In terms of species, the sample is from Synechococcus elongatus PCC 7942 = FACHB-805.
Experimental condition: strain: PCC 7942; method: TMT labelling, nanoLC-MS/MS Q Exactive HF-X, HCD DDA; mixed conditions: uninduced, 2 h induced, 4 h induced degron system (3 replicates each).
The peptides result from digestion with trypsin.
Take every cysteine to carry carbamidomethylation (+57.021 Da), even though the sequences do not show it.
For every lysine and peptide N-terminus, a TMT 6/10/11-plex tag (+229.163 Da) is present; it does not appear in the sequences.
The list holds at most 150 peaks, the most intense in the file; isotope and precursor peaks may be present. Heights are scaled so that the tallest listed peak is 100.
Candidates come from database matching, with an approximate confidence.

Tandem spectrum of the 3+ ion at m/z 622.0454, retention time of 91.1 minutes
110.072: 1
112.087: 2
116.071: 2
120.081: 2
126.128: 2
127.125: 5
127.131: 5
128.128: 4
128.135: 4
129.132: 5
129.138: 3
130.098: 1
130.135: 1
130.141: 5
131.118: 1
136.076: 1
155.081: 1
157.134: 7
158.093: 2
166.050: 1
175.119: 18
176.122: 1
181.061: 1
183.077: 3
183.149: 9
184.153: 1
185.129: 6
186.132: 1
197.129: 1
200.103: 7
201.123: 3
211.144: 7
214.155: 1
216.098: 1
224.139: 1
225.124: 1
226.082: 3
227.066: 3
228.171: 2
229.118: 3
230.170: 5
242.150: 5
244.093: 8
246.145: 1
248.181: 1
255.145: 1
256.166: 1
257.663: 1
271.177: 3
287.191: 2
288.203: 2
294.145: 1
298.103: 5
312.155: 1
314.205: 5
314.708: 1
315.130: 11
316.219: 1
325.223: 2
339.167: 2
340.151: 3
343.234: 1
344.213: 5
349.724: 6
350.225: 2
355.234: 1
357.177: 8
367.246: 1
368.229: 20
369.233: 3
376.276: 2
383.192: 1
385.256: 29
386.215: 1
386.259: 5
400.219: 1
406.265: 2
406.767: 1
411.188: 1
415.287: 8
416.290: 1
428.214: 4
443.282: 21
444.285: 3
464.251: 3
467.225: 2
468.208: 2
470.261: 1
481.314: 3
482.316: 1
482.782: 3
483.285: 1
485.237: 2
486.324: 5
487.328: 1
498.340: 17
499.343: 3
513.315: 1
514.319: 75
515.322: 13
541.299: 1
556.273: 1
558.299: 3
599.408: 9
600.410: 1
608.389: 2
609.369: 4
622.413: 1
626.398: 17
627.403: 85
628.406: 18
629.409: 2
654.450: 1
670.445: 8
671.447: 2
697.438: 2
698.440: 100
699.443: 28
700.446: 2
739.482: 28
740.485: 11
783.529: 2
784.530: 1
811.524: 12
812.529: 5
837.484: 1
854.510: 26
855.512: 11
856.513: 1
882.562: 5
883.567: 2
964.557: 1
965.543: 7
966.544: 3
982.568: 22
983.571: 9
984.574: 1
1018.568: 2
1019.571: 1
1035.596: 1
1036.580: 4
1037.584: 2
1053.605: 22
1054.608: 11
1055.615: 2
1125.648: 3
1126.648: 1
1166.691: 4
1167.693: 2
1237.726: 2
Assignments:
y1+ +R: 175.119
y2+ +I: 288.203
y3+ +P: 385.256
y4+ +L: 498.340
y5+ +Q: 626.398
y6+ +L: 739.482
y7+ +D: 854.510
y8+ +Q: 982.568
y9+ +A: 1053.605
y10+ +I: 1166.691
y11+ +A: 1237.726
b1+ +G: 287.191
b2+ +G: 344.213
b3+ +V: 443.282
b4+ +A: 514.319
b5+ +L: 627.403
b6+ +A: 698.440
b7+ +I: 811.524
b8+ +A: 882.562
b10+ +QD: 1125.648
y1-NH3+: 158.093
y2-NH3+: 271.177
y3-H2O+: 367.246
y3-NH3+: 368.229
y4-NH3+: 481.314
y5-NH3+: 609.369
y7-NH3+: 837.484
y8-H2O+: 964.557
y8-NH3+: 965.543
y8-H2O++: 482.782
y9-H2O+: 1035.596
y9-NH3+: 1036.580
a2+: 316.219
a3+: 415.287
a4+: 486.324
a5+: 599.408
a6+: 670.445
a7+: 783.529
int AL-CO: 157.134
int LP-CO: 183.149
int AL: 185.129
int AQ: 200.103
int DL-CO: 201.123
int LP: 211.144
int LQ-CO: 214.155
int QD-CO: 216.098
int DL: 229.118
int LQ: 242.150
int QD: 244.093
int ALA: 256.166
int AQD: 315.130
int LQL: 355.234
int QDL: 357.177
int IAQD: 428.214
int DLQL: 470.261
int QDLQ: 485.237
immonium R-NH3: 112.087
whole tag: 230.170
reporter: 126.128
reporter: 127.125
reporter: 127.131
reporter: 128.128
reporter: 128.135
reporter: 129.132
reporter: 129.138
reporter: 130.135
reporter: 130.141
y1+ 13C: 176.122
int LP-CO 13C: 184.153
int AL 13C: 186.132
y3-NH3+ 13C: 369.233
y3+ 13C: 386.259
a3+ 13C: 416.290
b3+ 13C: 444.285
y4-NH3+ 13C: 482.316
y8-H2O++ 13C: 483.285
a4+ 13C: 487.328
y4+ 13C: 499.343
b4+ 13C: 515.322
a5+ 13C: 600.410
b5+ 13C: 628.406
b5+ 13C2: 629.409
a6+ 13C: 671.447
b6+ 13C: 699.443
b6+ 13C2: 700.446
y6+ 13C: 740.485
a7+ 13C: 784.530
b7+ 13C: 812.529
y7+ 13C: 855.512
y7+ 13C2: 856.513
b8+ 13C: 883.567
y8-NH3+ 13C: 966.544
y8+ 13C: 983.571
y8+ 13C2: 984.574
y9-NH3+ 13C: 1037.584
y9+ 13C: 1054.608
y9+ 13C2: 1055.615
b10+ 13C: 1126.648
y10+ 13C: 1167.693
Matches:
1) GGVALAIAQDLQLPIR: 99%
Theoretical neutral mass: 1863.1145 Da; Precursor error: -0.1 ppm; Backbone bonds with an ion: 15 of 15; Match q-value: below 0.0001; Taxon: Synechococcus elongatus; Neutral mass: 1863.114 Da; Order taken from the database: none